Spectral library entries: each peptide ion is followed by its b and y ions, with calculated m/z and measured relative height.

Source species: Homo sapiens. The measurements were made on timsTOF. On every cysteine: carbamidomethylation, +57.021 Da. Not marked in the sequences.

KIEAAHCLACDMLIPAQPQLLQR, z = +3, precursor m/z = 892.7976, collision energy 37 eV
303.178 22 y2
416.262 14 y3
525.806 100 y9++
582.348 35 y10++
635.289 24 b11++
700.810 33 b12++
754.457 19 y6
757.352 21 b13++
813.894 42 b14++
862.420 17 b15++
882.516 25 y7
953.553 15 y8
1014.015 18 y17++
1050.605 47 y9
1163.690 8 y10
1276.774 27 y11
1626.780 3 b14

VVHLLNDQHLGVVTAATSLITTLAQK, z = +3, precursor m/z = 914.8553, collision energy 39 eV
336.203 21 b3
346.208 99 y3
449.287 64 b4
459.293 71 y4
560.340 75 y5
562.371 100 b5
585.325 97 b10++
613.836 70 b11++
661.388 20 y6
663.370 68 b12++
712.904 59 b13++
763.428 9 b14++
774.472 70 y7
791.441 60 b7
798.946 97 b15++
834.465 68 b16++
884.989 100 b17++
887.556 66 y8
919.500 53 b8
928.505 59 b18++
974.588 66 y9
976.562 48 y19++
985.047 96 b19++
1056.558 83 b9
1075.636 20 y10
1091.097 54 y21++
1146.673 41 y11
1147.639 41 y22++
1204.181 67 y23++
1318.758 17 y13
1573.916 42 y16

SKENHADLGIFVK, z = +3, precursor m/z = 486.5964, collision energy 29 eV
393.250 60 y3
448.217 40 b8++
476.728 8 b9++
500.285 87 y9++
533.270 82 b10++
557.306 66 y10++
563.355 47 y5
596.279 10 b5
621.828 100 y11++
667.316 57 b6
676.439 9 y6
782.343 84 b7
862.503 18 y8
1212.601 36 b11

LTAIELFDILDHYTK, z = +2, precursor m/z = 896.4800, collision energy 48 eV
215.139 60 b2
286.176 100 b3
399.260 46 b4
411.224 70 y3
528.303 34 b5
548.283 34 y4
641.387 41 b6
663.310 45 y5
776.394 10 y6
788.455 44 b7
889.478 7 y7
1004.505 51 y8
1151.573 39 y9
1264.657 42 y10
1393.700 53 y11

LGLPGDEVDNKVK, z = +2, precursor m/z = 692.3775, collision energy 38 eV
246.181 68 y2
488.319 43 y4
603.346 28 y5
702.414 38 y6
946.484 70 y8
1003.505 63 y9
1010.479 57 b10
1100.558 100 y10
1138.574 37 b11
1270.664 50 y12